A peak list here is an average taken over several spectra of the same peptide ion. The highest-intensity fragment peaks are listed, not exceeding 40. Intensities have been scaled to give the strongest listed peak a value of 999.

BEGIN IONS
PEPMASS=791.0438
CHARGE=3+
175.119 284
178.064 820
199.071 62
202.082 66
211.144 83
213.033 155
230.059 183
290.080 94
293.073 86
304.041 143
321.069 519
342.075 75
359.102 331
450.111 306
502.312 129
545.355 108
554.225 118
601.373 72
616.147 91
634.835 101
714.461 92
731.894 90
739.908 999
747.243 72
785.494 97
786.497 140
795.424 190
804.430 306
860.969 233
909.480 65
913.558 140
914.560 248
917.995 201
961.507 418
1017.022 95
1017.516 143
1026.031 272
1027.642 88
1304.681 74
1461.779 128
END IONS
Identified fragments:
  175.119 y1
  202.082 internal-SN
  211.144 internal-PL
  290.080 internal-C[Carbamidomethyl]E
  293.073 a2
  321.069 b2
  450.111 b3
  545.355 y4
  634.835 y10^2
  739.908 y12^2
  747.243 b6-NH3
  795.424 y13-H2O^2
  804.430 y13^2
  860.969 y14^2
  909.480 y15-NH3^2
  917.995 y15^2
  961.507 y16^2
  1017.022 y17-H2O^2
  1017.516 y17-NH3^2
  1026.031 y17^2
  1461.779 y12-NH3
Interpretation: C[Carbamidomethyl]C[Carbamidomethyl]ESNLEPLFNGYIETLRR (confident, 99%)
Modified residues: carbamidomethylation on C1 and carbamidomethylation on C2; Elemental formula: C101H159N29O33S2; Calculated mass: 2370.1097 Da; Intensity explained: 60%; Backbone bonds with an ion: 9 of 18; Residues the ladder does not order: P8-L9, F10-E15, T16-R18

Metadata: organism=Escherichia coli. The method of fragmentation was HCD.